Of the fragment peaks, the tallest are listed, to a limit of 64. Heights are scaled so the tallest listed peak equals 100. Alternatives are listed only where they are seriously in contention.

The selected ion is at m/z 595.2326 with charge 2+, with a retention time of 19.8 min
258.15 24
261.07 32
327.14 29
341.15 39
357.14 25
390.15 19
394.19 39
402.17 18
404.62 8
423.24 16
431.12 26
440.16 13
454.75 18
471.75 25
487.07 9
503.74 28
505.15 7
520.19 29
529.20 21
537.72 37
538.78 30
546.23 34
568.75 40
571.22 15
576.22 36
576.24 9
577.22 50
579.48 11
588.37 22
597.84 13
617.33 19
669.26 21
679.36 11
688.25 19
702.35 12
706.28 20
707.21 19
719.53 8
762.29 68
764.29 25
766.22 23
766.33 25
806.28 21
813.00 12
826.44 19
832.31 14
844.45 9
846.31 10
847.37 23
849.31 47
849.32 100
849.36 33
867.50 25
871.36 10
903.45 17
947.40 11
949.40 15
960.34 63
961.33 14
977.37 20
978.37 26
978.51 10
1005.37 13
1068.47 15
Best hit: DPQSGEWY[+79.9663]K (confidence 0.99)
Molecular formula: C50H69N12O20P
Share of listed intensity explained: 31%
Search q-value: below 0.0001
Protein: Ubiquitin carboxyl-terminal hydrolase 48 (USP48, Q86UV5)
Position in protein: 360-368
Organism: Homo sapiens
Ions assigned: y2+ 390.15, y3+ 576.22, y5+ 762.29, y6+ 849.32, y7+ 977.37, y8++ 537.72, b3+ 341.15, y4-NH3+ 688.25, y6-NH3+ 832.31, y7-NH3+ 960.34, y8-NH3++ 529.20, precursor-H3PO4++ 546.23

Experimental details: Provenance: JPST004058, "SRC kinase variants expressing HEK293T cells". The biological source of the sample is Homo sapiens. The sample: strain: HEK293T; material: cell lysate; extract: TiO2 phosphopeptide enrichment. Proteolysis: trypsin.